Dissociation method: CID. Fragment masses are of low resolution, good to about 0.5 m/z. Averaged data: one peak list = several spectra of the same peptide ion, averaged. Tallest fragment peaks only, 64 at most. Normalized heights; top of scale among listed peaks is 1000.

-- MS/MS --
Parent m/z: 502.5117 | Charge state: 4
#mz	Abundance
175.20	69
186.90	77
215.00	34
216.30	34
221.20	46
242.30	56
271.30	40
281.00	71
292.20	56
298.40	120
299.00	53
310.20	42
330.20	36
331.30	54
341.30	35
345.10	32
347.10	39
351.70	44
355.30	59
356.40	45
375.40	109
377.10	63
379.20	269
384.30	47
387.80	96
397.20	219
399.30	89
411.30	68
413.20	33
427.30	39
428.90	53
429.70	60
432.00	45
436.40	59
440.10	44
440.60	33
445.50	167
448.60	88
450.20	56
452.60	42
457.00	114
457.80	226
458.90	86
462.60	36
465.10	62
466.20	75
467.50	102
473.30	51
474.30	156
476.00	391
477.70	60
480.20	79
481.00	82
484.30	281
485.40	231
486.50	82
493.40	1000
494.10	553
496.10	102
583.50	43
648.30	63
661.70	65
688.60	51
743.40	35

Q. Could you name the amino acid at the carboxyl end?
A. R, arginine.

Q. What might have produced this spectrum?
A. SLGSLTIAEPAM[Oxidation]IAECKTR
Reliability: confident

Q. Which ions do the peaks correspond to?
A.
  175.20 y1
  345.10 b4
  379.20 y10^3+
  484.30 y8^2+
  743.40 b8

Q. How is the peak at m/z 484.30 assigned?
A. The peak at m/z 484.30 comes from y8^2+, that is, the last 8 residues (MIAECKTR), charge 2+.